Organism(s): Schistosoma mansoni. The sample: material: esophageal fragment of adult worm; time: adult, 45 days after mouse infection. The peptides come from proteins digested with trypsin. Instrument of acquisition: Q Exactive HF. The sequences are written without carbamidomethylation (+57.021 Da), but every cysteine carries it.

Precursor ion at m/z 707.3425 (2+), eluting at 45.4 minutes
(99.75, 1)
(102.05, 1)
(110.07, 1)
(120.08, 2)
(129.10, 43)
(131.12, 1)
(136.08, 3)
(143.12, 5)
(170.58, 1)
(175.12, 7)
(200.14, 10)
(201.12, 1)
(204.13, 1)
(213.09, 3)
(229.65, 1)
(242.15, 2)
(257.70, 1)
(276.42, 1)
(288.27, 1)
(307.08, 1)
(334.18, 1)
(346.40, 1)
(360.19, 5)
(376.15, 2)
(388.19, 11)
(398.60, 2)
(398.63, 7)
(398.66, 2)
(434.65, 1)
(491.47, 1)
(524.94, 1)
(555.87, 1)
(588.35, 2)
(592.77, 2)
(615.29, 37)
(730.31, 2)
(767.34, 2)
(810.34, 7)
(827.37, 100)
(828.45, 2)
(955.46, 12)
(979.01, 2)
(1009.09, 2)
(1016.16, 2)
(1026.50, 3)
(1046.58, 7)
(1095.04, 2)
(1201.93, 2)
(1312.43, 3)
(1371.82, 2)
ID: (pyro)-QYLAKPDYYNR
Reliability: 99%
Formula: C66H92N16O19
Bonds covered: 6 of 10
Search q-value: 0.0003
Measured neutral mass: 1412.670 Da
Residues the ladder does not order: Q1-L3, Y8-N10
Explained peaks:
136.08: Imm-Y
175.12: y1
200.14: int. AK
213.09: int. PD
360.19: a3
376.15: int. PDY
388.19: b3
615.29: y4
730.31: y5
810.34: y6-NH3
827.37: y6
955.46: y7
1026.50: y8